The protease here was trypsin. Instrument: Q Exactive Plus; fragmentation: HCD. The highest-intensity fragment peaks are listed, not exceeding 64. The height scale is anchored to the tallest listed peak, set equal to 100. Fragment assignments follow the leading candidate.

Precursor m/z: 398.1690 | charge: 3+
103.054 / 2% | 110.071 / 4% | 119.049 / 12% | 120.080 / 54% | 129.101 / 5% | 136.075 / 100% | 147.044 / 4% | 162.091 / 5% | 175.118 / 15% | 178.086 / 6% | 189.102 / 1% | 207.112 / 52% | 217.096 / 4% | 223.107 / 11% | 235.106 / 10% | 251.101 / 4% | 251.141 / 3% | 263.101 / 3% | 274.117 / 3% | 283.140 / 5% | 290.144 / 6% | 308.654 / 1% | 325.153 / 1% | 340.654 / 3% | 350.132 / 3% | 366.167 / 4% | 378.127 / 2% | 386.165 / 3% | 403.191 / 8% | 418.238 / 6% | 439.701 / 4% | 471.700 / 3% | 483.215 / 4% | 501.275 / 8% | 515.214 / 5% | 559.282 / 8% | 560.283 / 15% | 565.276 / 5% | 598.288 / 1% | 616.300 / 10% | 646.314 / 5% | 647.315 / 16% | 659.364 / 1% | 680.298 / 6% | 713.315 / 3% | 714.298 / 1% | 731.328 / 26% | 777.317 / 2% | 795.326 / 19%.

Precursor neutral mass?
The expression (m/z − 1.00728) × 3 evaluates to 1191.485 Da.

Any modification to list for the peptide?
Yes; oxidation on M6.

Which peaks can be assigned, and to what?
- 175.118: y1
- 290.144: y2
- 418.238: y3
- 565.276: y4
- 283.140: y4(2+)
- 680.298: y5
- 340.654: y5(2+)
- 795.326: y6
- 471.700: y7(2+)
- 515.214: y8(2+)
- 251.101: b2
- 501.275: y4-CH4SO
- 251.141: y4-CH4SO(2+)
- 616.300: y5-CH4SO
- 308.654: y5-CH4SO(2+)
- 731.328: y6-CH4SO
- 777.317: y6-H2O
- 439.701: y7-CH4SO(2+)
- 483.215: y8-CH4SO(2+)
- 223.107: a2
- 207.112: SF-CO internal
- 217.096: SF-H2O internal
- 235.106: SF internal
- 263.101: FD internal
- 350.132: SFD internal
- 378.127: FDD internal
- 120.080: imm. F
- 136.075: imm. Y

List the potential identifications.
{"YSFDDM[Oxidation]KDR": "99%"}